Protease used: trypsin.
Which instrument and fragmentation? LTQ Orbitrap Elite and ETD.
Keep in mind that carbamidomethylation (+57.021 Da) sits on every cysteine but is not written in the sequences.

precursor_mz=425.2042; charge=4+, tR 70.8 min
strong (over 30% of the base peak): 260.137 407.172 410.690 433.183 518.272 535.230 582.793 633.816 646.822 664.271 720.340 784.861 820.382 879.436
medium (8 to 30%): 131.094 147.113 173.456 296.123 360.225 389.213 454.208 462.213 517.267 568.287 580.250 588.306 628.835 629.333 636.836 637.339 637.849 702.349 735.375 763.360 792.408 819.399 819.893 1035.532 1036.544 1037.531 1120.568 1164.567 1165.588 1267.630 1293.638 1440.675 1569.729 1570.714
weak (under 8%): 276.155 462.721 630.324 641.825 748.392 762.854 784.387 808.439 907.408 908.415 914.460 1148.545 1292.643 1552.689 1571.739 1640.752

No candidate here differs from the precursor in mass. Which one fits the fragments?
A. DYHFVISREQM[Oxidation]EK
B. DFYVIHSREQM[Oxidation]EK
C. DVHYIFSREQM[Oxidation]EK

Option A, DYHFVISREQM[Oxidation]EK. How many c and z ions does each candidate match? 22 for A, 19 for B and 19 for C.

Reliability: 99%
Annotation:
m/z 131.094: z1
m/z 147.113: y1
m/z 260.137: z2
m/z 276.155: y2
m/z 296.123: c2
m/z 407.172: z3
m/z 410.690: z6^2
m/z 433.183: c3
m/z 454.208: z7^2
m/z 518.272: c8^2
m/z 535.230: z4
m/z 580.250: c4
m/z 582.793: c9^2
m/z 633.816: z10^2
m/z 646.822: c10^2
m/z 664.271: z5
m/z 702.349: z11^2
m/z 720.340: c11^2
m/z 784.861: c12^2
m/z 792.408: c6
m/z 879.436: c7
m/z 907.408: z7
m/z 908.415: z7+H
m/z 1035.532: c8
m/z 1120.568: z9+H
m/z 1267.630: z10+H
m/z 1292.643: c10